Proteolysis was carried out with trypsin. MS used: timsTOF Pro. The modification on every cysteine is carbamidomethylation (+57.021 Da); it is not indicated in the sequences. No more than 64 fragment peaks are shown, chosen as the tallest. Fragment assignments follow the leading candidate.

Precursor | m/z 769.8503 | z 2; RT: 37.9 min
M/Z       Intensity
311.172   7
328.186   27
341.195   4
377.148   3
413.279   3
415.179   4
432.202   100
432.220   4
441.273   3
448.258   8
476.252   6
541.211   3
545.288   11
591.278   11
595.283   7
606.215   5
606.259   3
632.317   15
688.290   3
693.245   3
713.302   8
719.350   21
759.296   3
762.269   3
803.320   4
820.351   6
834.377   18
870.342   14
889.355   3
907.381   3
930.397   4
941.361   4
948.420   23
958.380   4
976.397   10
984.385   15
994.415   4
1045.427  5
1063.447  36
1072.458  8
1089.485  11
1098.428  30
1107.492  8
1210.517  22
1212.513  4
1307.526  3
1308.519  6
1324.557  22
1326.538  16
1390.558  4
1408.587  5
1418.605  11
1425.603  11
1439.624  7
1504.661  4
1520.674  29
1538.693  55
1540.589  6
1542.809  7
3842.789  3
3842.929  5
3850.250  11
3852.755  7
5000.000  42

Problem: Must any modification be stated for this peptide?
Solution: Modifications to report: none.

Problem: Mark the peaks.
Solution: y3 432.20; y4 545.29; y5 632.32; y6 719.35; y7 834.38; y8 948.42; y9 1063.45; y10 1210.52; y11 1324.56; y12 1425.60; y12(2+) 713.30; b4 476.25; b5 591.28; b7 820.35; b8 907.38; b9 994.42; b10 1107.49; y3-NH3 415.18; y8-H2O 930.40; y9-H2O 1045.43; y11-NH3 1307.53; y12-NH3 1408.59; b3-H2O 311.17; b6-NH3 688.29; b7-NH3 803.32; b9-H2O 976.40; b10-H2O 1089.49; a4 448.26; p 1538.69; NFD internal 377.15

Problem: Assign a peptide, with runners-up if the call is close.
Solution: {"LTNFDNDSSIPCR": "99%"}

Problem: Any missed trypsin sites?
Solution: Missed cleavages: none.

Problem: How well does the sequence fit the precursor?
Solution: A theoretical m/z of 769.8488 puts the error at +1.9 ppm.

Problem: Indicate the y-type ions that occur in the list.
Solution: y3, y4, y5, y6, y7, y8, y9, y10, y11 and y12.